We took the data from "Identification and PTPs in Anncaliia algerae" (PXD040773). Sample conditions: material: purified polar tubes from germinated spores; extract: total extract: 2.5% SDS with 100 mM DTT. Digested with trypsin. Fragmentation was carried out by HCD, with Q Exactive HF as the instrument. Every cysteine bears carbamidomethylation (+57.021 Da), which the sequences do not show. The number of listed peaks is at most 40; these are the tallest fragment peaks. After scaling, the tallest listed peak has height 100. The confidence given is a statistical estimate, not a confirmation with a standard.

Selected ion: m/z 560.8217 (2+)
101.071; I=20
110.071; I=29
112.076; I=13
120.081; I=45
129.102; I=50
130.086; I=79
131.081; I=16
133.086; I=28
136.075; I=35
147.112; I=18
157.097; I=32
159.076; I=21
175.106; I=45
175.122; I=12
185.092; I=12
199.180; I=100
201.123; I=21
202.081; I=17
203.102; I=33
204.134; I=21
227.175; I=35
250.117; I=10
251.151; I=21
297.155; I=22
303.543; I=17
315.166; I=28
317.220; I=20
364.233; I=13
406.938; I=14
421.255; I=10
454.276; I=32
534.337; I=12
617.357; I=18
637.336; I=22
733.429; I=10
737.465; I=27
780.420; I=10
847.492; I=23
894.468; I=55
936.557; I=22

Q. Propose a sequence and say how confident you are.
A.
* LINYTDLLR, probable, 95%

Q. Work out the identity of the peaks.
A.
- 175.12: y1
- 617.36: y5
- 780.42: y6
- 894.47: y7
- 227.18: b2
- 199.18: a2
- 136.08: immonium Y
Probable co-eluting peptide: TTNSIIIAQGLLHLGK, 3+, precursor 560.33. Ions: y1 147.11, b2 203.10, y2 204.13, y3 317.22, y4 454.28, y7 737.47, y9 936.56